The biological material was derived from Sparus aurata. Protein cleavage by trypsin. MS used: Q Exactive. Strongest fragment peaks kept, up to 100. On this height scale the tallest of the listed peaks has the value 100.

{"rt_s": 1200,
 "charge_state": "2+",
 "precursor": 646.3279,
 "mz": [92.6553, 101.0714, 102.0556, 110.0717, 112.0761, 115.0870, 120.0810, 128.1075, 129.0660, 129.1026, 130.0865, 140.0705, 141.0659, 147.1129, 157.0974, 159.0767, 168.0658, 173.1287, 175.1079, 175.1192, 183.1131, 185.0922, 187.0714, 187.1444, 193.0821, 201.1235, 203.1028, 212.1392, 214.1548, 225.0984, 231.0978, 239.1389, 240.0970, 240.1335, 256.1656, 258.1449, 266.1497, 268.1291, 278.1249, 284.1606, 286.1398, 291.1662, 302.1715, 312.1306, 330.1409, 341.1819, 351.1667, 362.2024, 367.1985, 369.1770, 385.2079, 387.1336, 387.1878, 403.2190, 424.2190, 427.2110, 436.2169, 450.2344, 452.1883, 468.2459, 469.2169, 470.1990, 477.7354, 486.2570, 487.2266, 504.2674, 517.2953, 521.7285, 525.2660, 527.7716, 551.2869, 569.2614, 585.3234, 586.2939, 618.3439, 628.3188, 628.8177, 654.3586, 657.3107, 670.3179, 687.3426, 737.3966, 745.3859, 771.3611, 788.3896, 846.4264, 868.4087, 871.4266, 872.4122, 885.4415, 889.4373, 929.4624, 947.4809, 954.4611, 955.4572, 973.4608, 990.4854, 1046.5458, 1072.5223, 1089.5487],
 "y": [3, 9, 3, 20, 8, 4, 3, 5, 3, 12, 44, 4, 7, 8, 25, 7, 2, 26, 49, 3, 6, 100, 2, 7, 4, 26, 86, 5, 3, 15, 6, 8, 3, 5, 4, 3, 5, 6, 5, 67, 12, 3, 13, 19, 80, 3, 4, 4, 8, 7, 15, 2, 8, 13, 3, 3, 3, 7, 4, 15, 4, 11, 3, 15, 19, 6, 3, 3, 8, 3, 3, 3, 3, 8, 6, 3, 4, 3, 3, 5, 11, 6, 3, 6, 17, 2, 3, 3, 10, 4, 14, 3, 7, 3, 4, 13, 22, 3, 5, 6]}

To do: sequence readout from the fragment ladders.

For precursor m/z 646.3279 and charge 2+: neutral mass 1290.641 Da.

y-ion series, C-terminus onward, starting at 19.018 (water plus a proton):
y2 193.0821: +174.0643 = a mass that would fit S + S
y3 330.1409: +137.0588 = H
y4 487.2266: +157.0857 = R(+0.98)
y5 586.2939: +99.0673 = V
y6 687.3426: +101.0487 = T
y7 788.3896: +101.0470 = T
y8 889.4373: +101.0477 = T
y9 990.4854: +101.0481 = T
y10 1089.5487: +99.0633 = V
Difference between MH+ and the last y ion: 202.10 = a mass that would fit T + T

b series, read from the N-terminus, beginning at a proton (1.007):
b2 203.1028: +202.0955 = a gap that fits A + M, or T + T (order open)
b3 302.1715: +99.0687 = V
b4 403.2190: +101.0475 = T
b5 504.2674: +101.0484 = T

These singly charged ions give only part of the sequence: [202.0955]VTTTTVR(cit)H[174.0643].

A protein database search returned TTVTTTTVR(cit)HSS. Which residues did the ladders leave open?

The gap of 202.0955 is TT, calculated 202.095.
The gap of 174.0643 is SS, calculated 174.064.
The whole peptide comes to 1290.642 Da, against 1290.641 measured.

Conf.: highly likely
Peak labels: 185.0922 (b2-H2O), 203.1028 (b2), 330.1409 (y3), 284.1606 (b3-H2O), 175.1079 (a2), 201.1235 (internal TV), 173.1287 (internal TV-CO), 990.4854 (y9), 110.0717 (imm. H), 487.2266 (y4), 312.1306 (y3-H2O), 788.3896 (y7), 385.2079 (b4-H2O), 486.2570 (b5-H2O), 225.0984 (internal HS), 889.4373 (y8), 973.4608 (y9-NH3), 302.1715 (b3), 403.2190 (b4), 470.1990 (y4-NH3), 687.3426 (y6), 872.4122 (y8-NH3), 586.2939 (y5), 771.3611 (y7-NH3), 1089.5487 (y10), 183.1131 (internal TV-H2O), 504.2674 (b5), 670.3179 (y6-NH3), 1072.5223 (y10-NH3), 193.0821 (y2), 469.2169 (y4-H2O), 436.2169 (y8-H2O 2+), 871.4266 (y8-H2O)